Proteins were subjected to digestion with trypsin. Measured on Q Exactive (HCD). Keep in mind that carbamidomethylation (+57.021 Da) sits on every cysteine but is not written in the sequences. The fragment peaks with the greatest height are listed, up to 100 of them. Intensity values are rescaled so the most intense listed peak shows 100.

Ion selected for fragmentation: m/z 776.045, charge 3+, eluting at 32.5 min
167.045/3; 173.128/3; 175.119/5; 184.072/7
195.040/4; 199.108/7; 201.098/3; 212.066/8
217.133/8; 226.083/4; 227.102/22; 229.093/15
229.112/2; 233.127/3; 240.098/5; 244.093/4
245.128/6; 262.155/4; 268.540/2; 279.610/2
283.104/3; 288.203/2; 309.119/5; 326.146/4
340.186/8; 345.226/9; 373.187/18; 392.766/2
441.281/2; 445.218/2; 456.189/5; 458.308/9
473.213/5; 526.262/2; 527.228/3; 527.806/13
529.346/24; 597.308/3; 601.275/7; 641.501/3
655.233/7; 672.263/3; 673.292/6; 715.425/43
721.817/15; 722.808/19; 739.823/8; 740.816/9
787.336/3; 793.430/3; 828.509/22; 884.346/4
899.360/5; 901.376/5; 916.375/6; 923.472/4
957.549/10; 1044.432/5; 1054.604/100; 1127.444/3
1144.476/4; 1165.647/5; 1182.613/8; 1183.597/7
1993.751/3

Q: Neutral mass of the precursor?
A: 2325.113 Da, obtained as 3 × (m/z − 1.00728).

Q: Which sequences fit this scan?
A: NNPFQGNENEQPEIWALGLR
Match probability: 0.99

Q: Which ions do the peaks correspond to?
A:
y1	175.119
PE-CO internal	199.108
a2	201.098
b2-NH3	212.066
PF-CO internal	217.133
NE-H2O internal	226.083
PE internal	227.102
b2	229.093
NE internal	244.093
PF internal	245.128
y2	288.203
b3-NH3	309.119
b3	326.146
PEI internal	340.186
y3	345.226
PFQ internal	373.187
y4-NH3	441.281
a4	445.218
b4-NH3	456.189
y4	458.308
b4	473.213
y9^2	527.806
y5	529.346
PEIWA internal	597.308
b5	601.275
PFQGNE internal	673.292
y6	715.425
y7	828.509
b8-NH3	884.346
b8	901.376
y8	957.549
y9	1054.604
b10-NH3	1127.444
b10	1144.476
y10-NH3	1165.647

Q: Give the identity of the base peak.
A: m/z 1054.604 corresponds to y9, i.e. the last 9 residues (PEIWALGLR), charge 1+.

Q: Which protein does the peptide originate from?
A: HIPL2 protein (HIPL2, Q94F08, Arabidopsis thaliana), residues 437 to 456; it is shared, with other genes numbering 1.